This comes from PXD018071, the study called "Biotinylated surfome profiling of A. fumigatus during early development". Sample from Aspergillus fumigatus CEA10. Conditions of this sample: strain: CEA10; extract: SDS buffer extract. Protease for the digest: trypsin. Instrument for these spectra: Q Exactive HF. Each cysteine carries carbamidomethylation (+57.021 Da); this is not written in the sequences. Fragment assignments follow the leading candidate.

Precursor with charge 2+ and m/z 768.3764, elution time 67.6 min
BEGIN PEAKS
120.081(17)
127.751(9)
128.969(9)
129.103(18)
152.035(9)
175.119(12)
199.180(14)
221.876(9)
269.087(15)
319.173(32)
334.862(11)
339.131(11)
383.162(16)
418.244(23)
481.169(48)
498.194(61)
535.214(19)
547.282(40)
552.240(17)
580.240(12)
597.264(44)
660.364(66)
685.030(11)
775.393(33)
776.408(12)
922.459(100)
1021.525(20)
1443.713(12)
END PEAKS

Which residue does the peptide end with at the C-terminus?
R, arginine.

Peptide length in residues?
14 amino acid residues.

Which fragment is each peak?
175.119: y1
319.173: y3
418.244: y4
547.282: y5
660.364: y6
775.393: y7
922.459: y8
1021.525: y9
383.162: b4-H2O
498.194: b5-NH3
597.264: b6-NH3
120.081: immonium F

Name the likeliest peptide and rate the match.
QTGNNVFDIEVGSR
Reliability: 99%

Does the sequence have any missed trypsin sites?
The peptide contains none.

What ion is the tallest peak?
That's y8 at m/z 922.459, in other words the last 8 residues (FDIEVGSR), charge 1+.

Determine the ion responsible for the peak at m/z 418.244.
The annotation at m/z 418.244 is y4, which stands for the last 4 residues (VGSR), charge 1+.